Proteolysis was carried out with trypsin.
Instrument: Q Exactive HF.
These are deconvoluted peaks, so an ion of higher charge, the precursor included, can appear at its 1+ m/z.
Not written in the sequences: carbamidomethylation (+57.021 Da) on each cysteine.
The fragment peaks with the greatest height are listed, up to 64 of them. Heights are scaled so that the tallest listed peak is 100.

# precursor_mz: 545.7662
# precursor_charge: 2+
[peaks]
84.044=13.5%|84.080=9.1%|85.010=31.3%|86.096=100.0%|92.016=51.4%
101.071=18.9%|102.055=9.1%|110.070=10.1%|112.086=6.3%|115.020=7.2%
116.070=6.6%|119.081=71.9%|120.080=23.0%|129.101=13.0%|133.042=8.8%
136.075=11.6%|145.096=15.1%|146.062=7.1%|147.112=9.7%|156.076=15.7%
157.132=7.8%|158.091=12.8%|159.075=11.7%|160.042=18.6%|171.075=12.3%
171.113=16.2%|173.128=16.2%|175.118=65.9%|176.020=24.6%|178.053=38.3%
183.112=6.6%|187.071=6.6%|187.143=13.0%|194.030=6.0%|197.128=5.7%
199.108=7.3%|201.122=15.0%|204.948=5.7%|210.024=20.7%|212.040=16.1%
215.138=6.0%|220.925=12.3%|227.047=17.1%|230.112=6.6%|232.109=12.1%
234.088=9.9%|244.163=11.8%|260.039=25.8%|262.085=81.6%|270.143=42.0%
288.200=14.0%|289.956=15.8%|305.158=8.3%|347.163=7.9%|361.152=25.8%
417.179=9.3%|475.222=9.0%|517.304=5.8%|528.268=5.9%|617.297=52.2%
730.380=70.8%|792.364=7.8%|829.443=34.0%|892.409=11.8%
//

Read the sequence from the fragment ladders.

The precursor at m/z 545.7662, charge 2+, has a neutral mass of 1089.518 Da.

Reading the y ions from the C-terminus, with water plus a proton (19.018) as the start:
y1 175.118: +156.100 = R
y3 347.163: +172.045 = a mass that would fit D + G
y4 475.222: +128.059 = Q
y6 617.297: +142.075 = perhaps A + A
y7 730.380: +113.083 = L/I
y8 829.443: +99.063 = V
Subtract the last y ion from the whole peptide (MH+): 261.08 = a mass that would fit C(+57.02) + T, or M(+15.99) + N

b series (read from the N-terminus; start 1.007, a proton):
b2 262.085: +261.078 = a mass that would fit C(+57.02) + T, or M(+15.99) + N
b3 361.152: +99.067 = V

From these steps alone: (261.078 Da)VL(142.075 Da)Q(172.045 Da)R. I and L are not distinguished.

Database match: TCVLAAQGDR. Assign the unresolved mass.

261.078: TC(+57.02), 261.078 by calculation
142.075: AA, 142.074 by calculation
172.045: GD, 172.048 by calculation
Total: 1089.524 Da calculated, 1089.518 Da from the precursor.

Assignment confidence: high
Peak annotations:
84.044: Imm-Q-NH3
86.096: Imm-L/I
101.071: Imm-Q
112.086: Imm-R-NH3
133.042: Imm-C(cam)
158.091: y1-NH3+
175.118: y1+
234.088: a2+
262.085: b2+
347.163: y3+
361.152: b3+
475.222: y4+
617.297: y6+
730.380: y7+
829.443: y8+